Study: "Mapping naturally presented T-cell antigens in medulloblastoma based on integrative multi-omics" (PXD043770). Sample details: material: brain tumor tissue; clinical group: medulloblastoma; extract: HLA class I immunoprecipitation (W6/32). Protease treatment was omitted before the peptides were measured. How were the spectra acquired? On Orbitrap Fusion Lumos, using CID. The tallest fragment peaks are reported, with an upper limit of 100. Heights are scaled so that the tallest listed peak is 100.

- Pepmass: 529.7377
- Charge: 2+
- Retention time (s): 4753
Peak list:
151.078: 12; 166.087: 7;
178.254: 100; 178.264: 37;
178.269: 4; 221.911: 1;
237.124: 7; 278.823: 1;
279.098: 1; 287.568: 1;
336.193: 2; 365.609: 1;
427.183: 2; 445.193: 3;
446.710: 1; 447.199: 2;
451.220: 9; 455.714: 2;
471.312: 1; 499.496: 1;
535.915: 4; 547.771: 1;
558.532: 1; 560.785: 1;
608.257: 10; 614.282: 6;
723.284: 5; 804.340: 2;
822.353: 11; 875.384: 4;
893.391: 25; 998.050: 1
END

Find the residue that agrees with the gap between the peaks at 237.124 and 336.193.
The gap comes to 99.069. The residue that fits is valine (V), residue mass 99.068.

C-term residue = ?
The residue is phenylalanine (F).

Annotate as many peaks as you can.
y1 (166.087), y2 (237.124), y3 (336.193), y4 (451.220), y5 (614.282), b4 (445.193), b5 (608.257), b6 (723.284), b7 (822.353), b8 (893.391), b4-H2O (427.183), b7-H2O (804.340), b8-H2O (875.384)

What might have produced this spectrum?
DESIYDVAF
Est. probability: 99%
Also possible: none close

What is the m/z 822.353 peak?
The m/z 822.353 peak is b7, meaning the first 7 residues (DESIYDV), charge 1+.